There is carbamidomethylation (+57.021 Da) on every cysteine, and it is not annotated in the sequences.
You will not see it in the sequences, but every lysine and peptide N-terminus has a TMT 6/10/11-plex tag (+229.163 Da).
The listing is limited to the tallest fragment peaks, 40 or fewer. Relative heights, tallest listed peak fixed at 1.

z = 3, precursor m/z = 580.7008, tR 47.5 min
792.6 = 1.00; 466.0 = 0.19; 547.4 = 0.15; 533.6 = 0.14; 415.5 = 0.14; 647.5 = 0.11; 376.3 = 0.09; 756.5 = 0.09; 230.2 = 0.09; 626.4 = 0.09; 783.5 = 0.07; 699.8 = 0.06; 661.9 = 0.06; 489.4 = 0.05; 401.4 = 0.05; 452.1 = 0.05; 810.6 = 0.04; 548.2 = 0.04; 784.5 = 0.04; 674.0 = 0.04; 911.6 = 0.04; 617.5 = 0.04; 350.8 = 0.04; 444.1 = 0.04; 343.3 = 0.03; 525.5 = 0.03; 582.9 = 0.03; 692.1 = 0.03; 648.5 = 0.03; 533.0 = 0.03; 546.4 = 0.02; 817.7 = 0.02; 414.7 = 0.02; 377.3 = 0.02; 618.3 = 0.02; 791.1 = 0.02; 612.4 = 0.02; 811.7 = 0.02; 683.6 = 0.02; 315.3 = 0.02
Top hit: LKETYASLK (confident, 99%)
Modified residues: only the fixed ones
Theoretical neutral mass: 1739.0802 Da
Intensity explained: 35%
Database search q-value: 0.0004
Precursor neutral mass: 1739.081 Da
Order not shown by the fragments: K2-E3
Matched peaks: 466.0 = b4++ | 547.4 = b5++ | 415.5 = b3++ | 647.5 = y4+ | 376.3 = y1+ | 626.4 = b7++ | 489.4 = y2+ | 810.6 = y5+ | 674.0 = b8-H2O++ | 911.6 = y6+ | 343.3 = b1+ | 582.9 = b6++ | 648.5 = y4+ M+1 | 377.3 = y1+ M+1 | 811.7 = y5+ M+1 | 315.3 = a1+

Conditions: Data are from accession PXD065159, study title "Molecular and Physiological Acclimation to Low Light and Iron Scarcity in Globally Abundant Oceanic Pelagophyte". Biological source: Pelagomonas calceolata. Conditions of this sample: strain: CCMP1756; material: cells; medium: Aquil synthetic seawater; mixed conditions: iron replete, deplete and resupply at high and low light, day and night, plus pooled reference; fraction: 9. Cleavage enzyme: trypsin. MS/MS on LTQ Orbitrap Velos, fragmentation by CID. Low-resolution MS/MS; allow 0.5 m/z on fragment masses.